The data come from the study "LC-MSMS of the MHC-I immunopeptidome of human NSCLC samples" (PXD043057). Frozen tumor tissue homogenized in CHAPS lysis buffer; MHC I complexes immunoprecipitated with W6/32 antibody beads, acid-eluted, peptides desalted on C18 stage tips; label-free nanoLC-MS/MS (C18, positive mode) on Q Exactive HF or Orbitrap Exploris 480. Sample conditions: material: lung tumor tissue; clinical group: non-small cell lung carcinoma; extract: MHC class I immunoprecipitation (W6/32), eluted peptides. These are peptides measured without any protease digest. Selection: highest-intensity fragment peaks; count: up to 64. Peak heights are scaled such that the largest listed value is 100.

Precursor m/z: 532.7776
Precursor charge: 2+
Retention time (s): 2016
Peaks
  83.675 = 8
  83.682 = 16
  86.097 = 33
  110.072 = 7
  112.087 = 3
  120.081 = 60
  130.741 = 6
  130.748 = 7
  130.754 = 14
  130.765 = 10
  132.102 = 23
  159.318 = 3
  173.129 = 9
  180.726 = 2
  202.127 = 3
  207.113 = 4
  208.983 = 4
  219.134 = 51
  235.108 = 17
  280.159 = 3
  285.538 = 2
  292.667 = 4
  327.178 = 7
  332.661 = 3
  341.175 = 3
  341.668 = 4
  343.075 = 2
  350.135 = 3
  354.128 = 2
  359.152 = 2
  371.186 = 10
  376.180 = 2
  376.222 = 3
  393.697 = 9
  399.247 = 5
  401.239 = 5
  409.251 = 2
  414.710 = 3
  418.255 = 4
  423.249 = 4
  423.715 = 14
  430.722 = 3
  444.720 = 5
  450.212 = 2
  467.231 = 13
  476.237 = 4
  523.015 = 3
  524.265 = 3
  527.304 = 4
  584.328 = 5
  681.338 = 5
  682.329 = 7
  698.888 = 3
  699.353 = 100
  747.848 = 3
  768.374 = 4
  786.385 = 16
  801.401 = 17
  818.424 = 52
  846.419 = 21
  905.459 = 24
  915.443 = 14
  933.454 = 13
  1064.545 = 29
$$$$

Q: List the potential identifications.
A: RKNQGDFSL (confidence 0.99)

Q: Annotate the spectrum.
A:
immonium L/I: 86.097
immonium R-NH3: 112.087
immonium F: 120.081
y1: 132.102
FS-CO internal: 207.113
y2: 219.134
FS internal: 235.108
b5++: 292.667
b6-H2O++: 341.175
b6-NH3++: 341.668
DFS internal: 350.135
b3: 399.247
b7-H2O++: 414.710
b7++: 423.715
b8++: 467.231
parent-NH3++: 524.265
b4: 527.304
b5: 584.328
b6-H2O: 681.338
b6-NH3: 682.329
b6: 699.353
a7: 818.424
b7: 846.419
a8: 905.459
b8-H2O: 915.443
b8: 933.454
parent: 1064.545

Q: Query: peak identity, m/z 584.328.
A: The signal at m/z 584.328 is annotated b5: the first 5 residues (RKNQG), charge 1+.

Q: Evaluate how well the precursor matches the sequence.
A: We calculate m/z 532.7778, so the error is -0.4 ppm.

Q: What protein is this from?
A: Tyrosine-protein phosphatase non-receptor type 6 (PTPN6, P29350), residues 33 to 41.

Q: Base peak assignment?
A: m/z 699.353 = b6; the first 6 residues (RKNQGD), charge 1+.